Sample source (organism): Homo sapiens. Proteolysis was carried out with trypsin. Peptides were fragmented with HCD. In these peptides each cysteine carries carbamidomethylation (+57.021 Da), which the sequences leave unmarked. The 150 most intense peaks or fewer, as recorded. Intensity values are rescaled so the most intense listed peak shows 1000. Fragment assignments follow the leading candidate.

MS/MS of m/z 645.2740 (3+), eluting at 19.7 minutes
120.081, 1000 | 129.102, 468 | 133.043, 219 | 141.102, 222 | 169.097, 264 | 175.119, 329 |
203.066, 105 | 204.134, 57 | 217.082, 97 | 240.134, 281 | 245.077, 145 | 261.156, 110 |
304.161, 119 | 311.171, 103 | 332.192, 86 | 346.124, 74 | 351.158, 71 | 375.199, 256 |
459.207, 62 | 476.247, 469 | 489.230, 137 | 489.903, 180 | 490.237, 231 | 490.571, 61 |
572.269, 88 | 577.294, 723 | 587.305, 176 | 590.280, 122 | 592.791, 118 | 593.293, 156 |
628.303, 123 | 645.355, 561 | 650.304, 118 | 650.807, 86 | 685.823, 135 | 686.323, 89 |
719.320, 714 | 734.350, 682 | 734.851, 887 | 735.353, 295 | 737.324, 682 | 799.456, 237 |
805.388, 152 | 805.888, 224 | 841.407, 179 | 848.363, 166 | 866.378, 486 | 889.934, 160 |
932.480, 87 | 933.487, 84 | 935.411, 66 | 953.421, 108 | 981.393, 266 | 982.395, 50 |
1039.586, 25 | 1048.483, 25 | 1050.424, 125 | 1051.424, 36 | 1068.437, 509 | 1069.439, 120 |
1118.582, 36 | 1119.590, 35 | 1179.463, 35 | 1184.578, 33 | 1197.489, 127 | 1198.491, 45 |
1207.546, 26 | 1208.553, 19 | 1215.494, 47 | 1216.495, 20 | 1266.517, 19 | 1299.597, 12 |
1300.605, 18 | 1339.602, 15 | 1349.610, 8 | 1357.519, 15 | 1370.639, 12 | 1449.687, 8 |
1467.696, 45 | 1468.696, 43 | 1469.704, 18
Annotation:
y1+ +R 175.119
y2+ +E 304.161
y3+ +A 375.199
y4+ +T 476.247
y5+ +T 577.294
y6+ +C 737.324
y8+ +DE 981.393
y10+ +FS 1215.494
b5+ 489.230
b6+ +T 590.280
b7+ +E 719.320
b9+ +FS 953.421
b11+ +DE 1197.489
b12+ +C 1357.519
b6-H2O+ 572.269
b7-H2O++ 351.158
b9-H2O+ 935.411
internal SD 203.066
internal DT 217.082
internal DE 245.077
internal DTE 346.124
imm. F 120.081
imm. C(cam) 133.043
y8+ isotope 982.395
b11+ isotope 1198.491
y10+ isotope 1216.495
First choice: KSSADTEFSDECTTAER
Probability correct: 99%
Other possibilities: n/a
Mods: only the fixed ones | Cleavages seen: 10 of 16 | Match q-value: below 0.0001 | Protein: 3'-5' RNA helicase YTHDC2 (YTHDC2, Q9H6S0) | Taxon: Homo sapiens | Residues the ladder does not order: K1-D5, F8-S9, D10-E11